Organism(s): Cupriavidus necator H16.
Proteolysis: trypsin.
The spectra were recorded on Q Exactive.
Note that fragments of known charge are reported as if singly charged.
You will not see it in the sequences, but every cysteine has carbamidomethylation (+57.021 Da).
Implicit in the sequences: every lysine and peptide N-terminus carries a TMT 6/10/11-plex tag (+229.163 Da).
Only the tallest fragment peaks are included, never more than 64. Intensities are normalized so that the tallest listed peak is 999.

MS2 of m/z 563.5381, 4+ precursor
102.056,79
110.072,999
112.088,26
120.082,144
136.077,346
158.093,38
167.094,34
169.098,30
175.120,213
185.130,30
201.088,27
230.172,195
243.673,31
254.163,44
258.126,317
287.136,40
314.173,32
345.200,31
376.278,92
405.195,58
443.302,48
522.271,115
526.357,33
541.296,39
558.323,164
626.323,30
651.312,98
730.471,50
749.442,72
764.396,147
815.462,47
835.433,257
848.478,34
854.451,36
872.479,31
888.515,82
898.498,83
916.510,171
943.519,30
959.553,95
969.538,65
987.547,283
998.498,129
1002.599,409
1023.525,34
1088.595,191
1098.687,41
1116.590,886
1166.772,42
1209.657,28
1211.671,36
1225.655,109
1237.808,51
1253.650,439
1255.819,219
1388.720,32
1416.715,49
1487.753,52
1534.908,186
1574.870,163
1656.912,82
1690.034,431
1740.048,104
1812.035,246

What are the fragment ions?
y1 175.12
y4 522.27
y5 651.31
y6 764.40
y7 835.43
y8 998.50
b3 558.32
b6 815.46
b7 916.51
b8 987.55
b9 1116.59
b10 1253.65
b11 1416.72
b12 1487.75
y1-NH3 158.09
y2-NH3 287.14
b3-NH3 541.30
b7-H2O 898.50
b8-H2O 969.54
a7 888.52
a8 959.55
a9 1088.60
a10 1225.66
a11 1388.72
AL internal 185.13
AE internal 201.09
ALE internal 314.17
E immonium 102.06
H immonium 110.07
R-NH3 immonium 112.09
F immonium 120.08
Y immonium 136.08
whole tag 230.17

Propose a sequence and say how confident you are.
RGDIGSTAEHYALEAFER [0.99]

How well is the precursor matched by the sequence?
The mass error is 0.0 ppm, as the calculated m/z is 563.5381.

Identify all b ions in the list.
b3, b6, b7, b8, b9, b10, b11 and b12.

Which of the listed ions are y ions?
y1, y4, y5, y6, y7 and y8.